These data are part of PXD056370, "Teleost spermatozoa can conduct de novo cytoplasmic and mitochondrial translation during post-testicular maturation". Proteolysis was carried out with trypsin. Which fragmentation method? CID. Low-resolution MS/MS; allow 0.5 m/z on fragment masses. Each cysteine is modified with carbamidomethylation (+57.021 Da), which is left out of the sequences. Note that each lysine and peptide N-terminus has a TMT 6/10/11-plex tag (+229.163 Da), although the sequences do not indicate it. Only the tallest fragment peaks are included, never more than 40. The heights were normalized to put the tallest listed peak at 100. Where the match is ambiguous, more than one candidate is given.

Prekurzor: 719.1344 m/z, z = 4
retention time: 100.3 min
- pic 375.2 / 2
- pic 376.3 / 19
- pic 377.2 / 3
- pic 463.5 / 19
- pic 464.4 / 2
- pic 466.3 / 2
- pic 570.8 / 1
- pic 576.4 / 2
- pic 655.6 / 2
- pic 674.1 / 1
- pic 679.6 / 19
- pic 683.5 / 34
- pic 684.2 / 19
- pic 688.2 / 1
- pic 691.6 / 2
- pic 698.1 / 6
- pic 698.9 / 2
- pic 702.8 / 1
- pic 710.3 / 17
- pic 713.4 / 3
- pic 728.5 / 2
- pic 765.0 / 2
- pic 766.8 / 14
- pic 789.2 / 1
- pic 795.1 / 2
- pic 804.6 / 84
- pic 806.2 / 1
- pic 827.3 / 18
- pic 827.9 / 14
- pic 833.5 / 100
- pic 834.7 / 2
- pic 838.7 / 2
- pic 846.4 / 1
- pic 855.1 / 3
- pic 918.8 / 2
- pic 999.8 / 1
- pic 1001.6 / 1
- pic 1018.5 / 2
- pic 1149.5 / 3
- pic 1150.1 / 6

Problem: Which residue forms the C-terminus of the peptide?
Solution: Lysine, K.

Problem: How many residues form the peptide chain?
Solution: Residues: 19.

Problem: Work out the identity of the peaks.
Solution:
376.3 → y1
463.5 → y2
377.2 → y1 iso1
1149.5 → b16++
855.1 → b11++
1018.5 → b14++
464.4 → y2 iso1
918.8 → b12++

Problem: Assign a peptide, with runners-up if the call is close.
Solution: KDTVDNSQQAYQQAFDISK (prob. 0.99)